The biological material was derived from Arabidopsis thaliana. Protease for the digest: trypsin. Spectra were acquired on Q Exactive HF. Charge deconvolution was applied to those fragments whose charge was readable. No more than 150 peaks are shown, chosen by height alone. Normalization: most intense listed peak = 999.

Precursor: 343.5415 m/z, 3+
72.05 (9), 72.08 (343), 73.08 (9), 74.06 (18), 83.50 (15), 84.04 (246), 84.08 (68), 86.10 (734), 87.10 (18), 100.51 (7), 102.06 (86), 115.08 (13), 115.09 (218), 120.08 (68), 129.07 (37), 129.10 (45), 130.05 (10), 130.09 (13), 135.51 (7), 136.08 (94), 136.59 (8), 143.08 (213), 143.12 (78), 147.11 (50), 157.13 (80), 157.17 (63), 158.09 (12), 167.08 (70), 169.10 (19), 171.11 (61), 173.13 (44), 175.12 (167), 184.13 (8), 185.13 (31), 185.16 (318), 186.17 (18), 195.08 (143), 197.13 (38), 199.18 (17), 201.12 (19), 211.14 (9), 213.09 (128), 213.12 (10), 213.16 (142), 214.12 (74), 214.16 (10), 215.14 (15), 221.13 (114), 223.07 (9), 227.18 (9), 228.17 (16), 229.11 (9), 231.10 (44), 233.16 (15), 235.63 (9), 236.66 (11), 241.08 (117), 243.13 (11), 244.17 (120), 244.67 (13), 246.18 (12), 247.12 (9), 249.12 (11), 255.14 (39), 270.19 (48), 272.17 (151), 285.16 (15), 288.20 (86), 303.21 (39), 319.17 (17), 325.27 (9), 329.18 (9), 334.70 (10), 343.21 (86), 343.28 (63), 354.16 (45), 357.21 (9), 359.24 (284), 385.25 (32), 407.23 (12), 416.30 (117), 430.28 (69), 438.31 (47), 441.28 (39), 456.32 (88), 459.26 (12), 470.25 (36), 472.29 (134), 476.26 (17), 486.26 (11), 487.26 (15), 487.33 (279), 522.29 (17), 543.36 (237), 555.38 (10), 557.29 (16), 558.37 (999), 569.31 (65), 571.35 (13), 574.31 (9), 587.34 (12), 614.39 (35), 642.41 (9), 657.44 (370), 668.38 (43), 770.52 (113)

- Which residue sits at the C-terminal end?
  Lysine, written K.

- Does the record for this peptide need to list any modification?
  No reportable modification.

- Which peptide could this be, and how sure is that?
  EELVAAIRK
Certainty: almost certain, 99%

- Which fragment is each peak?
  y1 +K = 147.11, y1²⁺ = 74.06, y2 +R = 303.21, y3 +I = 416.30, y4 +A = 487.33, y4²⁺ = 244.17, y5 +A = 558.37, y6 +V = 657.44, y7 +L = 770.52, y1-H2O = 129.10, y1-NH3 = 130.09, y8-H2O²⁺ = 441.28, b2-H2O = 241.08, b3-H2O = 354.16, a1 = 102.06, a2 = 231.10, internal-AA-CO = 115.09, internal-AA = 143.08, internal-VA-CO = 143.12, internal-AI-CO = 157.13, internal-VA = 171.11, internal-AI = 185.13, internal-LV-CO = 185.16, internal-LV = 213.16, internal-EL-CO = 215.14, internal-EL = 243.13, internal-IR = 270.19, imm. V = 72.08, imm. E-H2O = 84.04, imm. K-NH3 = 84.08, imm. L/I = 86.10, imm. V+i = 73.08, imm. L/I+i = 87.10, internal-LV-CO+i = 186.17, internal-LV+i = 214.16, y4²⁺+i = 244.67

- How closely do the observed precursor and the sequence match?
  The calculated m/z is 343.5415, so the error is +0.1 ppm.

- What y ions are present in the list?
  y1, y2, y3, y4, y5, y6 and y7.

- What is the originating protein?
  Acetyl-CoA carboxylase 1 (ACC1, Q38970), residues 2243 to 2251 (not unique: other genes encoding it, 3).